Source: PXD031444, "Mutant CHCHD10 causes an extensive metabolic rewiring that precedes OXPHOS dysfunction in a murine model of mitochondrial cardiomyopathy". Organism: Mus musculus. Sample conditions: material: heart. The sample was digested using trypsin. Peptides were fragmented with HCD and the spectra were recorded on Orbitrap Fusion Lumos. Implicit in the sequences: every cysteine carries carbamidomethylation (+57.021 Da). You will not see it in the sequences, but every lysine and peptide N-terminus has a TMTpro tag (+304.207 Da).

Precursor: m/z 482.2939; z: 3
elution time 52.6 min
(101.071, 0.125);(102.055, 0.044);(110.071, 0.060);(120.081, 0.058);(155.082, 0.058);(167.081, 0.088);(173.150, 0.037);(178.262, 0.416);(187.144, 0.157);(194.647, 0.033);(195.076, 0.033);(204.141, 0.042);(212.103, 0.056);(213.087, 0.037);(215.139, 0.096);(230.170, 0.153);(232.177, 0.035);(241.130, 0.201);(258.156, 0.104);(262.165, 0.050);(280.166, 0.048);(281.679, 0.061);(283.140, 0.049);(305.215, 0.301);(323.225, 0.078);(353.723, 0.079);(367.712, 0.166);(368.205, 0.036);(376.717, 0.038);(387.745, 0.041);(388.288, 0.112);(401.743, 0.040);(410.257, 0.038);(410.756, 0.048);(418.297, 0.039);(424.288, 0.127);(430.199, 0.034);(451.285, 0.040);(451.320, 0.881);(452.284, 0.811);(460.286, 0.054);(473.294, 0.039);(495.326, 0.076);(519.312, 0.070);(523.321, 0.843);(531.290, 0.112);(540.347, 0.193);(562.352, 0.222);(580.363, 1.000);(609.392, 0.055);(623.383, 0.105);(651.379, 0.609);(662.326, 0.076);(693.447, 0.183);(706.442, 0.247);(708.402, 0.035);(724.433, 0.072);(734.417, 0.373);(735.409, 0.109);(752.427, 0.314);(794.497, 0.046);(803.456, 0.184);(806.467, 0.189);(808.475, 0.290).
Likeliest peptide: FAQTLEK
How sure: secure, 99%
Formula: C54[13C]14H111N11[15N]4O18; Calculated mass: 1443.8583 Da; Matched intensity: 62%; Bond coverage: 6 of 6; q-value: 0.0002; Protein match: Isocitrate dehydrogenase [NADP], mitochondrial (Idh2, P54071); Position in protein: 394-400; Precursor neutral mass: 1443.860 Da
Peak identities: 451.320 is y1, 580.363 is y2, 693.447 is y3, 794.497 is y4, 452.284 is b1, 523.321 is b2, 651.379 is b3, 752.427 is b4, 562.352 is y2-H2O, 281.679 is y2-H2O^2, 734.417 is b4-H2O, 424.288 is a1, 495.326 is a2, 623.383 is a3, 724.433 is a4, 187.144 is TL-CO internal, 215.139 is TL internal, 101.071 is immonium Q, 102.055 is immonium E, 120.081 is immonium F, 305.215 is whole tag